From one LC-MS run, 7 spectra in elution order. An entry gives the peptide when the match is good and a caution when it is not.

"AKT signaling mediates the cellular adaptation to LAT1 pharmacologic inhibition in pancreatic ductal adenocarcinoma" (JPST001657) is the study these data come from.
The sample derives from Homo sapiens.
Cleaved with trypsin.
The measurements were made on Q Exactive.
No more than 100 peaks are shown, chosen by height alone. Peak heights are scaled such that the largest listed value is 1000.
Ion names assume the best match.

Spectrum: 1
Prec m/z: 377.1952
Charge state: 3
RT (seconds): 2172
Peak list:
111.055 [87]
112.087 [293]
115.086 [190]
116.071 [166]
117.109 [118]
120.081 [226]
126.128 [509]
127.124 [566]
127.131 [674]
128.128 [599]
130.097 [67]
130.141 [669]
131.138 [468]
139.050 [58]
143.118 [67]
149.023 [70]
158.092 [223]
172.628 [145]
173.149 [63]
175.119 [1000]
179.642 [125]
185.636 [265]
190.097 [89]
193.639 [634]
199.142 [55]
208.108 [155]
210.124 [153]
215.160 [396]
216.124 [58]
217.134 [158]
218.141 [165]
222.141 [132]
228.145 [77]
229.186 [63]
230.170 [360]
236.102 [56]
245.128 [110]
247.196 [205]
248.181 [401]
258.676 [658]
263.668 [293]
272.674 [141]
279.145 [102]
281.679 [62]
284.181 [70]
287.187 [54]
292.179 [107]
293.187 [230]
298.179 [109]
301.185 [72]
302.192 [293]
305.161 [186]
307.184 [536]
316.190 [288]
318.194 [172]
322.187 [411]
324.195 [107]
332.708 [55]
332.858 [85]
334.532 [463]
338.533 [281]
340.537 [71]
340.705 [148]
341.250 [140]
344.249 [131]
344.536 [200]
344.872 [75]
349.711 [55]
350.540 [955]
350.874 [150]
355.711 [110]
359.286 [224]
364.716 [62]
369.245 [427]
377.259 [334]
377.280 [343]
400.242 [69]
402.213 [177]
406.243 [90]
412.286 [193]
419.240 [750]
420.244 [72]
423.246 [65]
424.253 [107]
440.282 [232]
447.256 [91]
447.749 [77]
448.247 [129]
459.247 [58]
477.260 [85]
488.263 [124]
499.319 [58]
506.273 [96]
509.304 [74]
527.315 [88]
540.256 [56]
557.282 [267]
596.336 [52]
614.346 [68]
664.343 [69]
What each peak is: 112.087 [Imm-R-NH3], 120.081 [Imm-F], 126.128 [reporter], 127.124 [reporter], 127.131 [reporter], 128.128 [reporter], 130.141 [reporter], 131.138 [reporter], 158.092 [y1-NH3], 175.119 [y1], 193.639 [b1(2+)], 210.124 [y3(2+)], 230.170 [tag ion], 263.668 [b3-H2O(2+)], 272.674 [b3(2+)], 305.161 [y2-NH3], 307.184 [b4-H3PO4(2+)], 322.187 [y2], 344.536 [precursor-H3PO4(3+)], 344.872 [precursor-H3PO4(3+)+i], 355.711 [b5-H3PO4(2+)], 402.213 [y3-NH3], 419.240 [y3], 420.244 [y3+i], 440.282 [b2-NH3], 488.263 [y4-H3PO4], 527.315 [b3-NH3]
Peptide call: [TMT6plex]-RASS[Phospho]PFR - moderate or [TMT6plex]-RAS[Phospho]SPFR - very low
These differ only in where the modification sits.

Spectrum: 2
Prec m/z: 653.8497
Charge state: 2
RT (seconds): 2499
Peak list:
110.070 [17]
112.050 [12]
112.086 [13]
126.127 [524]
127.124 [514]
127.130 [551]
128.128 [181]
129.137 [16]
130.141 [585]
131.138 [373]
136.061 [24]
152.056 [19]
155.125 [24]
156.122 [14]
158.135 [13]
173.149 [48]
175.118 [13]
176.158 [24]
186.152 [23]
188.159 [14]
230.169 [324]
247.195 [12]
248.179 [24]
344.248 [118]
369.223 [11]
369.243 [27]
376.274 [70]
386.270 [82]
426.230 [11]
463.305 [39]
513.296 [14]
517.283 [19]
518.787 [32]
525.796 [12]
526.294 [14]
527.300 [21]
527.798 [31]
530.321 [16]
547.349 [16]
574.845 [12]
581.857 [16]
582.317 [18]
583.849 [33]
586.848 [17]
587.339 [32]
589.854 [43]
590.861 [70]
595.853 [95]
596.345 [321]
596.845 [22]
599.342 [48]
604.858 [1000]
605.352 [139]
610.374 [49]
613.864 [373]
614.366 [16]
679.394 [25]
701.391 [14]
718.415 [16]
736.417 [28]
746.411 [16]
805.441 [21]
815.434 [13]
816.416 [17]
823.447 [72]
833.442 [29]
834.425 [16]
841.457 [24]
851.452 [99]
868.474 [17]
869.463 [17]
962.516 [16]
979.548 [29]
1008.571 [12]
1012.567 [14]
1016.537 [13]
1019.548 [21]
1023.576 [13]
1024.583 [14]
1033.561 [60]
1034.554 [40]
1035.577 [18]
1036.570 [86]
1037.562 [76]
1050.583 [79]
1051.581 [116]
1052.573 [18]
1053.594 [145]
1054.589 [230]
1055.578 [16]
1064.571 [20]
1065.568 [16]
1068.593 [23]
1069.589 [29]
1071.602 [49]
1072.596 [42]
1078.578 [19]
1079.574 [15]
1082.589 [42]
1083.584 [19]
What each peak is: 112.086 [Imm-R-NH3], 126.127 [reporter], 127.124 [reporter], 127.130 [reporter], 128.128 [reporter], 129.137 [reporter], 130.141 [reporter], 131.138 [reporter], 230.169 [tag ion], 376.274 [y1], 386.270 [b1], 463.305 [y2], 513.296 [b3-NH3], 530.321 [b3], 599.342 [b4-H3PO4], 604.858 [precursor-H3PO4(2+)], 610.374 [y3], 679.394 [y4-H3PO4], 736.417 [y5-H3PO4], 746.411 [b5-H3PO4], 823.447 [y6-H3PO4], 833.442 [b6-H3PO4]
Peptide call: [TMT6plex]-RSGS[Phospho]FSK[TMT6plex] - very high
Share of listed intensity explained: 58% | Bond coverage: 5 of 6

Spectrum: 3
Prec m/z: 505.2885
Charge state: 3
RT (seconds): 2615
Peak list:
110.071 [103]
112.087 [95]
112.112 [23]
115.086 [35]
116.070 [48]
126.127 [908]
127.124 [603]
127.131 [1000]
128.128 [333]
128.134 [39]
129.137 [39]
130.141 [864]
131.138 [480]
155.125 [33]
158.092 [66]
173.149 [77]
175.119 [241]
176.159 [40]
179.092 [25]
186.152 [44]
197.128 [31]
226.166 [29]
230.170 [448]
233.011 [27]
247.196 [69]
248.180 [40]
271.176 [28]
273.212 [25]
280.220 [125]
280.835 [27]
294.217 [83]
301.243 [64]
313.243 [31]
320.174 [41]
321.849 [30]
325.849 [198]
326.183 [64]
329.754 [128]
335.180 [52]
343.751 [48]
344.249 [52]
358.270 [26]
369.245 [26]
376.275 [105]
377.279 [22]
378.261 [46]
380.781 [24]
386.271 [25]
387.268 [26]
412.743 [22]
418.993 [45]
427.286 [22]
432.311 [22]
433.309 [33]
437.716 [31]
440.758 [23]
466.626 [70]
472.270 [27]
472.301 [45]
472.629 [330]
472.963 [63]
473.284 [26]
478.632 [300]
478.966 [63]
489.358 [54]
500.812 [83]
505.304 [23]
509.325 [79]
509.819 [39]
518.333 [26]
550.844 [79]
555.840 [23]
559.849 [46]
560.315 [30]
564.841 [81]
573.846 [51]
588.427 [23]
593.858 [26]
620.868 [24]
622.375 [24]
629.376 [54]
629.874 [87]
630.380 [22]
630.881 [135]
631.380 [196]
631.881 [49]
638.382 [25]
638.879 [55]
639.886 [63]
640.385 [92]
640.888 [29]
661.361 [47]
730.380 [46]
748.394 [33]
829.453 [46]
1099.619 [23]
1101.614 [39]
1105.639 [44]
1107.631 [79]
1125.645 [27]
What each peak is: 112.087 [Imm-R-NH3], 126.127 [reporter], 127.124 [reporter], 127.131 [reporter], 128.128 [reporter], 128.134 [reporter], 129.137 [reporter], 130.141 [reporter], 131.138 [reporter], 158.092 [y1-NH3], 175.119 [y1], 230.170 [tag ion], 271.176 [y2-NH3], 294.217 [b1(2+)], 343.751 [b2(2+)], 378.261 [b3-H3PO4(2+)], 472.301 [b5-H3PO4(2+)], 472.629 [precursor-H3PO4(3+)], 472.963 [precursor-H3PO4(3+)+i], 473.284 [y4], 500.812 [b6-H3PO4(2+)], 560.315 [y5], 564.841 [b7-H3PO4(2+)], 661.361 [y6], 730.380 [y7-H3PO4], 829.453 [y8-H3PO4]
Peptide call: [TMT6plex]-K[TMT6plex]VS[Phospho]TSGQIR - high
Share of listed intensity explained: 61% | Bond coverage: 6 of 8

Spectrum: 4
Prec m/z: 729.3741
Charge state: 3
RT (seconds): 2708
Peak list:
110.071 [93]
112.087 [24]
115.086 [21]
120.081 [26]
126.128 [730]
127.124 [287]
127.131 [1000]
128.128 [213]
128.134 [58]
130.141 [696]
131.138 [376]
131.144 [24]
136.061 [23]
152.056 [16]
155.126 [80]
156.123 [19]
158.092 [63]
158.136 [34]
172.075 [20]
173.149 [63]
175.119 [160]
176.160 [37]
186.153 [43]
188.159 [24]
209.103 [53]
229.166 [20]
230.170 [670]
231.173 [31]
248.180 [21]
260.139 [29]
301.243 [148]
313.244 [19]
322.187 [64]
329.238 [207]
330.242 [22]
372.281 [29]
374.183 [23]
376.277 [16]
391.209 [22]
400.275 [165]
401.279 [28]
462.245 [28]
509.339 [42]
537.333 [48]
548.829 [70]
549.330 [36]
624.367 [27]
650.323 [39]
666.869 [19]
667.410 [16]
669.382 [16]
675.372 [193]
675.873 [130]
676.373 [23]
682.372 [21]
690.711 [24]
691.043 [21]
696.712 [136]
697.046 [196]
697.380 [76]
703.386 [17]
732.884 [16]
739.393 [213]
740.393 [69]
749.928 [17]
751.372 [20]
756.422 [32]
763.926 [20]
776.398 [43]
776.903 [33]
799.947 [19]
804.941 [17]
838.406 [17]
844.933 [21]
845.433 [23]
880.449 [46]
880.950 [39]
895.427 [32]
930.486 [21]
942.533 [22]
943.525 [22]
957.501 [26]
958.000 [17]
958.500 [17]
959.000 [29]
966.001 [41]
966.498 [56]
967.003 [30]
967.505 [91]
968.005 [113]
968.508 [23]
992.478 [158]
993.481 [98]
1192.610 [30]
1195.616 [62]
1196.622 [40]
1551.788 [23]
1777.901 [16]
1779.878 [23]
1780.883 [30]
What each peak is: 110.071 [Imm-H], 112.087 [Imm-R-NH3], 120.081 [Imm-F], 126.128 [reporter], 127.124 [reporter], 127.131 [reporter], 128.128 [reporter], 128.134 [reporter], 130.141 [reporter], 131.138 [reporter], 131.144 [reporter], 158.092 [y1-NH3], 175.119 [y1], 209.103 [int. AH], 230.170 [tag ion], 231.173 [tag ion+i], 301.243 [a1], 322.187 [y2], 329.238 [b1], 330.242 [b1+i], 372.281 [a2], 391.209 [y3-H3PO4], 400.275 [b2], 401.279 [b2+i], 462.245 [y4-H3PO4], 509.339 [a3], 537.333 [b3], 548.829 [b6(2+)], 549.330 [b6(2+)+i], 624.367 [b4], 650.323 [y6-H3PO4], 669.382 [b9(2+)], 675.372 [y11-H3PO4(2+)], 675.873 [y11-H3PO4(2+)+i], 676.373 [y11-H3PO4(2+)+2i], 696.712 [precursor-H3PO4(3+)], 697.046 [precursor-H3PO4(3+)+i], 697.380 [int. HSDK[TMT6plex]], 732.884 [y12-H3PO4(2+)], 739.393 [b5], 740.393 [b5+i], 751.372 [y7-H3PO4], 776.398 [y13-H3PO4(2+)], 776.903 [y13-H3PO4(2+)+i], 804.941 [b12-H2O(2+)], 838.406 [y8-H3PO4], 844.933 [y14-H3PO4(2+)], 845.433 [y14-H3PO4(2+)+i], 880.449 [y15-H3PO4(2+)], 880.950 [y15-H3PO4(2+)+i], 895.427 [y9-H3PO4], 957.501 [b15-H3PO4(2+)], 958.000 [b15-H3PO4(2+)+i], 958.500 [b15-H3PO4(2+)+2i], 959.000 [b15-H3PO4(2+)+3i], 992.478 [y10-H3PO4], 993.481 [y10-H3PO4+i], 1551.788 [y13-H3PO4]
Peptide call: [TMT6plex]-VAHSDK[TMT6plex]PGSTSTAS[Phospho]FR - moderate or [TMT6plex]-VAHSDK[TMT6plex]PGSTS[Phospho]TASFR - very low or [TMT6plex]-VAHSDK[TMT6plex]PGSTST[Phospho]ASFR - very low or [TMT6plex]-VAHSDK[TMT6plex]PGST[Phospho]STASFR - very low
These differ only in where the modification sits.

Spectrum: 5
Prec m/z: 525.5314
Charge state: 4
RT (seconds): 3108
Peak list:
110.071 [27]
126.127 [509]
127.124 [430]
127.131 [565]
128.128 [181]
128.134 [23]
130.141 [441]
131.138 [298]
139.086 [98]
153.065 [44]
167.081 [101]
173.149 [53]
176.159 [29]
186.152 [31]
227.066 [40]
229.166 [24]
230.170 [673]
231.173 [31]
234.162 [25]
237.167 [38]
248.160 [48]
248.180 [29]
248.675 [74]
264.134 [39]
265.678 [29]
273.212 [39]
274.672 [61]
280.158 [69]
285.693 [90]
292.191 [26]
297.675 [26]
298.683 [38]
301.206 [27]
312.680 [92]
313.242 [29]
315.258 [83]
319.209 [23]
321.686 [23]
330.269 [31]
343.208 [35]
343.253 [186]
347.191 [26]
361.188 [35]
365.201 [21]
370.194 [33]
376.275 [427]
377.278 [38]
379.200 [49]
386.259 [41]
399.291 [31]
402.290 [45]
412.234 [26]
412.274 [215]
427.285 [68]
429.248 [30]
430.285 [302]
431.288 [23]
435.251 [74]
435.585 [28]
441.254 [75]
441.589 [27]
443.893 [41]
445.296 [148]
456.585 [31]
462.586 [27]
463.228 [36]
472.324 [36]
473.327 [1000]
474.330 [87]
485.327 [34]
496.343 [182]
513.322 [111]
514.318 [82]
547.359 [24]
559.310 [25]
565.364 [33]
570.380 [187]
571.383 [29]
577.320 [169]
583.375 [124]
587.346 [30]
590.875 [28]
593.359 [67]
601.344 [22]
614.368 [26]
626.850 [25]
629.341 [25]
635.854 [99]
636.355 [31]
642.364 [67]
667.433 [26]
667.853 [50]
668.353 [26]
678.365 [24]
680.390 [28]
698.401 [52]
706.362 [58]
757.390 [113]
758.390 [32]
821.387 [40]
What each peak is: 126.127 [reporter], 127.124 [reporter], 127.131 [reporter], 128.128 [reporter], 128.134 [reporter], 130.141 [reporter], 131.138 [reporter], 230.170 [tag ion], 231.173 [tag ion+i], 237.167 [y2(2+)], 285.693 [y3(2+)], 315.258 [a1], 343.253 [b1], 376.275 [y1], 377.278 [y1+i], 402.290 [a2], 412.274 [b2-H2O], 427.285 [int. SK[TMT6plex]-H2O], 430.285 [b2], 431.288 [b2+i], 445.296 [int. SK[TMT6plex]], 473.327 [y2], 474.330 [y2+i], 513.322 [b3-CH4SO], 547.359 [y6-H3PO4(2+)], 559.310 [b3-H2O], 570.380 [y3], 571.383 [y3+i], 577.320 [b3], 587.346 [y6-H2O(2+)], 590.875 [y7-H3PO4(2+)], 642.364 [b4-CH4SO], 667.433 [y4], 667.853 [b8-H3PO4(2+)], 668.353 [b8-H3PO4(2+)+i], 678.365 [a4], 706.362 [b4], 757.390 [b5-CH4SO], 758.390 [b5-CH4SO+i], 821.387 [b5]
Peptide call: [TMT6plex]-LSM[Oxidation]EDSK[TMT6plex]S[Phospho]PPPK[TMT6plex] - high
Share of listed intensity explained: 72% | Bond coverage: 9 of 11

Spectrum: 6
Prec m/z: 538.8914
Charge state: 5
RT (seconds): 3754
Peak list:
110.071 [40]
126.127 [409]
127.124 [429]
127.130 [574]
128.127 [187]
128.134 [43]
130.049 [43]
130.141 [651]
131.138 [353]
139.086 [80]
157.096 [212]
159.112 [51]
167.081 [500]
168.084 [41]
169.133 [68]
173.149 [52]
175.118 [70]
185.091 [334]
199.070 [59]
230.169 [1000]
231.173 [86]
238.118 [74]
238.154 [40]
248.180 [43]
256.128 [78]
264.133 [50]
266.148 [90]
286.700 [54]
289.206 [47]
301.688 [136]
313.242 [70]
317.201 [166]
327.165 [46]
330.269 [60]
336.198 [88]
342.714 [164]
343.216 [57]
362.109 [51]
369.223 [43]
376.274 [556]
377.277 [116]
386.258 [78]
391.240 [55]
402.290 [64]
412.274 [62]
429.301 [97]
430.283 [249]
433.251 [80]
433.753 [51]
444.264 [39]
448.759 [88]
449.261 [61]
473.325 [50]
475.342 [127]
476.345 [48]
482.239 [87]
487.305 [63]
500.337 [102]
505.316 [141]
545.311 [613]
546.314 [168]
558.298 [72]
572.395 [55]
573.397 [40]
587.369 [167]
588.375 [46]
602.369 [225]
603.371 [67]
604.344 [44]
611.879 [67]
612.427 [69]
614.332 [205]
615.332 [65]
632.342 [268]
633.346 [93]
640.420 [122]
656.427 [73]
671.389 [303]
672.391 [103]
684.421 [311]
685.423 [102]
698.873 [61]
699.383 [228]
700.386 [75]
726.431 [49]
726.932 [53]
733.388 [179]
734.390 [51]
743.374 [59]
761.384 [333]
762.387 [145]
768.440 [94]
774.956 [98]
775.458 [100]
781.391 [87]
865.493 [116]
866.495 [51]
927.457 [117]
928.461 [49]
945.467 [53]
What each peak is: 126.127 [reporter], 127.124 [reporter], 127.130 [reporter], 128.127 [reporter], 128.134 [reporter], 130.141 [reporter], 131.138 [reporter], 157.096 [int. PS-CO], 167.081 [int. PS-H2O], 168.084 [int. PS-H2O+i], 185.091 [int. PS], 230.169 [tag ion], 231.173 [tag ion+i], 238.118 [int. PSA-H2O], 256.128 [int. PSA], 289.206 [a1], 301.688 [y3(2+)], 317.201 [b1], 327.165 [int. PSAA], 336.198 [y4-H3PO4(2+)], 362.109 [int. PPS[Phospho]], 376.274 [y1], 377.277 [y1+i], 402.290 [a2], 412.274 [b2-H2O], 429.301 [int. AK[TMT6plex]], 430.283 [b2], 433.251 [y6-H3PO4(2+)], 433.753 [y6-H3PO4(2+)+i], 482.239 [y6(2+)], 487.305 [y2-H2O], 500.337 [int. AAK[TMT6plex]], 505.316 [y2], 545.311 [b3], 546.314 [b3+i], 587.369 [int. SAAK[TMT6plex]], 588.375 [int. SAAK[TMT6plex]+i], 602.369 [y3], 603.371 [y3+i], 604.344 [a4], 611.879 [y7-H3PO4(2+)], 614.332 [b4-H2O], 615.332 [b4-H2O+i], 632.342 [b4], 633.346 [b4+i], 671.389 [y4-H3PO4], 672.391 [y4-H3PO4+i], 684.421 [int. PSAAK[TMT6plex]], 685.423 [int. PSAAK[TMT6plex]+i], 726.431 [y10-H3PO4(2+)], 726.932 [y10-H3PO4(2+)+i], 733.388 [a5], 734.390 [a5+i], 743.374 [b5-H2O], 761.384 [b5], 762.387 [b5+i], 768.440 [y5-H3PO4], 774.956 [y11-H3PO4(2+)], 775.458 [y11-H3PO4(2+)+i], 865.493 [y6-H3PO4], 866.495 [y6-H3PO4+i], 927.457 [b7-H2O], 928.461 [b7-H2O+i], 945.467 [b7]
Peptide call: [TMT6plex]-SLDSEPSVPSAAK[TMT6plex]PPS[Phospho]PEK[TMT6plex] - very high
Share of listed intensity explained: 82% | Bond coverage: 10 of 18

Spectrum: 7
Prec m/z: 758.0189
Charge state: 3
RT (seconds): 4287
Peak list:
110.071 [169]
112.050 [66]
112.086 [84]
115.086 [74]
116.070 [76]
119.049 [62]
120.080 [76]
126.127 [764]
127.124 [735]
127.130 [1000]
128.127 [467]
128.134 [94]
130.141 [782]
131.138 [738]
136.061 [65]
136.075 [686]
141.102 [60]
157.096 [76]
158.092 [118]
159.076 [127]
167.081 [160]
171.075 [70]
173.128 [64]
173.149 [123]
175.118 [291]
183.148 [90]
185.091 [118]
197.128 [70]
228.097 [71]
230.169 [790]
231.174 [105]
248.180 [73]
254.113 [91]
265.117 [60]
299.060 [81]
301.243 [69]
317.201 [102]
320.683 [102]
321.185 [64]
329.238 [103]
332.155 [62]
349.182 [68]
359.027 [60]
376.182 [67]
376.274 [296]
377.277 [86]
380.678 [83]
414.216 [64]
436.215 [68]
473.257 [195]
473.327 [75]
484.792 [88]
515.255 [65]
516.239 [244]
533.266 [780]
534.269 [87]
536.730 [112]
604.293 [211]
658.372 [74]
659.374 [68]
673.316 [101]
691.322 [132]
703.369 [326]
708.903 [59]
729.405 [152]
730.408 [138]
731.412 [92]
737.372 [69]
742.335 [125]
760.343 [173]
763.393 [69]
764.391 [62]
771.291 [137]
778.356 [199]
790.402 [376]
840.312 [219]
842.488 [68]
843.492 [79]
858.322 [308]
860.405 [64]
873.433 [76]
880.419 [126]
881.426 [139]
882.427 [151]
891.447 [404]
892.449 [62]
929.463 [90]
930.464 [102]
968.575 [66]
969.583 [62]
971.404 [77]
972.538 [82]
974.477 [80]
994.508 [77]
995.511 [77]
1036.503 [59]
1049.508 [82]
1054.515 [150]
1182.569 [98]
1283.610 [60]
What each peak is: 112.086 [Imm-R-NH3], 126.127 [reporter], 127.124 [reporter], 127.130 [reporter], 128.127 [reporter], 128.134 [reporter], 130.141 [reporter], 131.138 [reporter], 136.075 [Imm-Y], 157.096 [int. PS-CO], 158.092 [y1-NH3], 159.076 [int. TG], 167.081 [int. PS-H2O], 175.118 [y1], 185.091 [int. PS], 230.169 [tag ion], 231.174 [tag ion+i], 265.117 [int. YT], 317.201 [b1], 332.155 [y3-NH3], 349.182 [y3], 436.215 [y4], 473.257 [b3-H3PO4], 515.255 [y5-H2O], 516.239 [y5-NH3], 533.266 [y5], 534.269 [y5+i], 604.293 [b4-H3PO4], 691.322 [b5-H3PO4], 703.369 [y7], 771.291 [b5-H2O], 778.356 [b6-H3PO4], 790.402 [y8], 858.322 [b6-H2O], 873.433 [y9-H2O], 891.447 [y9], 892.449 [y9+i], 971.404 [b7-H2O], 1036.503 [y10-H2O], 1049.508 [b9-H3PO4], 1054.515 [y10], 1182.569 [y12], 1283.610 [y13]
Peptide call: [TMT6plex]-SSS[Phospho]MSSLTGAYTSGIPSSSR - high or [TMT6plex]-SS[Phospho]SMSSLTGAYTSGIPSSSR - very low
These differ only in where the modification sits.
Share of listed intensity explained: 69% | Bond coverage: 11 of 19